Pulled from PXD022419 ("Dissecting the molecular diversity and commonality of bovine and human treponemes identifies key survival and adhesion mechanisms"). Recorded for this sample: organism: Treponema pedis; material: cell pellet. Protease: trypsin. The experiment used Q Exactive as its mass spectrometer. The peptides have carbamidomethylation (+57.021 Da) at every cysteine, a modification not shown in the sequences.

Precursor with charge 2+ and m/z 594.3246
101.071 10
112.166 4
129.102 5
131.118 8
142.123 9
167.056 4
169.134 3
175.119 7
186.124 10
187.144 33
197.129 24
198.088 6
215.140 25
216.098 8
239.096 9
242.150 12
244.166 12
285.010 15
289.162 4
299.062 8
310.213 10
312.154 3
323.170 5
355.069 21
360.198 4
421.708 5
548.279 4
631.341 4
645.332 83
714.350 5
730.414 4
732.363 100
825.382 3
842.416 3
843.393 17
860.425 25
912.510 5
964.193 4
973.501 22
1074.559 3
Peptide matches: {"LTLQSPSTAGGR": 0.99}
Chemical formula: C49H86N16O18; Share of listed intensity explained: 76%; Protein match: OmpA protein (TPE_0484, S5ZSC2); Location: 34-45; Neutral mass: 1186.635 Da; Order not fixed by the main ion series: S7-T8
Fragment matches: y1 175.119, y3 289.162, y4 360.198, y6 548.279, y7 645.332, y7 2+ 323.170, y8 732.363, y9 860.425, y10 973.501, y11 1074.559, b2 215.140, y8-H2O 714.350, y9-H2O 842.416, y9-NH3 843.393, y9-H2O 2+ 421.708, b2-H2O 197.129, b3-H2O 310.213, a2 187.144, int(QS-H2O) 198.088, int(QS) 216.098, int(LQ) 242.150, immonium Q 101.071